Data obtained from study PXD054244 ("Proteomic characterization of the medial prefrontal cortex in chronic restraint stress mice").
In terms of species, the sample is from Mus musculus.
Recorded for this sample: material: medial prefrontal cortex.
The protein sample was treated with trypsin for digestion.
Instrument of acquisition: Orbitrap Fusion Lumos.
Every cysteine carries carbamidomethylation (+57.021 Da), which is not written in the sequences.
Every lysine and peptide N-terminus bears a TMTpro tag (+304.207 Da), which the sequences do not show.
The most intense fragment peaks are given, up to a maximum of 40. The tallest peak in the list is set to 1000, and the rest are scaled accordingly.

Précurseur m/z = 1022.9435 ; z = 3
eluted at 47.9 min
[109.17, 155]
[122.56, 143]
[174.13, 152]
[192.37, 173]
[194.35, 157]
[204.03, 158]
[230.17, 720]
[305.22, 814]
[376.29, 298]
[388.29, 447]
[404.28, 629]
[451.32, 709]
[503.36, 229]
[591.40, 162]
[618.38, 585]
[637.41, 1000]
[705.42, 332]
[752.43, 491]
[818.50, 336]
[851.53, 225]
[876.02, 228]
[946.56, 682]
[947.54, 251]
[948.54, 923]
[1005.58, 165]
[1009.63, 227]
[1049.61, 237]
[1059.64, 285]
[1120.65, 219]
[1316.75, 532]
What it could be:
  VVDSLQLTGTKPVATPVDWK (99%)
Modified residues: only the fixed ones
Molecular formula: C122[13C]21H235N27[15N]6O39
Share of listed intensity explained: 75%
Bond coverage: 14 of 19
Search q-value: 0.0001
Species: Mus musculus
Observed mass: 3065.809 Da
Residues whose order the peaks leave open: T8-K11, P12-V13, P16-V17
Fragment assignments:
- y1, 451.32
- y2, 637.41
- y3, 752.43
- y5, 948.54
- y6, 1049.61
- y7, 1120.65
- y9, 1316.75
- b1, 404.28
- b2, 503.36
- b3, 618.38
- b4, 705.42
- b5, 818.50
- b6, 946.56
- b7, 1059.64
- b11^2+, 876.02
- b14^2+, 1009.63
- a1, 376.29
- cleaved tag, 305.22